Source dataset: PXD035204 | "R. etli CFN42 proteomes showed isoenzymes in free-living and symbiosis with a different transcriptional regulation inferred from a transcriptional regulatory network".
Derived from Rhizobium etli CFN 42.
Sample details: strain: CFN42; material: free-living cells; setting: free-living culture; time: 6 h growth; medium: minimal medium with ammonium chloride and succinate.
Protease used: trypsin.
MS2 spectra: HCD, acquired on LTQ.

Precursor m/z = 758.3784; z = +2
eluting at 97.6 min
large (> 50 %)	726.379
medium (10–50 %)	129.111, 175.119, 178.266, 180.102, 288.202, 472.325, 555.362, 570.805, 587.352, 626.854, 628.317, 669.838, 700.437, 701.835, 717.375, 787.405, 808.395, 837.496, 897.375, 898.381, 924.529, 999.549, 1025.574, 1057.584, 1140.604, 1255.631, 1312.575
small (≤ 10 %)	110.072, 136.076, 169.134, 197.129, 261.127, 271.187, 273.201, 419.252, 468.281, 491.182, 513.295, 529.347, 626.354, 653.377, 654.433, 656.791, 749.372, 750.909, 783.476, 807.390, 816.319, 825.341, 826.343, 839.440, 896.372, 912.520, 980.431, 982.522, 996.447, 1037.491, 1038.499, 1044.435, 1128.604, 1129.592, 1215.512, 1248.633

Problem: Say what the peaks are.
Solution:
| m/z | ion |
|---|---|
| 175.119 | y1 +R |
| 288.202 | y2 +L |
| 472.325 | y4 +AI |
| 587.352 | y5 +D |
| 700.437 | y6 +I |
| 837.496 | y7 +H |
| 419.252 | y7++ |
| 924.529 | y8 +S |
| 1025.574 | y9 +T |
| 513.295 | y9++ |
| 1140.604 | y10 +D |
| 570.805 | y10++ |
| 1255.631 | y11 +D |
| 628.317 | y11++ |
| 701.835 | y12++ +M(+15.99) |
| 261.127 | b2 +LM(+15.99) |
| 491.182 | b4 +DD |
| 816.319 | b7 +TSH |
| 1044.435 | b9 +ID |
| 669.838 | y12-CH4SO++ |
| 197.129 | b2-CH4SO |
| 980.431 | b9-CH4SO |
| 726.379 | precursor-CH4SO++ |
| 749.372 | precursor-H2O++ |
| 110.072 | immonium H |

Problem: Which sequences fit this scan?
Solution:
1) LM(+15.99)DDTSHIDAILR [99%]

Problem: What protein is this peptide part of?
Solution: Tryptophan--tRNA ligase (trpS, Q2KD81), residues 317 to 329.

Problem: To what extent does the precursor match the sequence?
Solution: Computed m/z 758.3772, giving +1.6 ppm error.

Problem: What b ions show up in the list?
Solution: b2, b4, b7 and b9.

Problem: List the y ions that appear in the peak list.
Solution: y1, y2, y4, y5, y6, y7, y8, y9, y10, y11 and y12.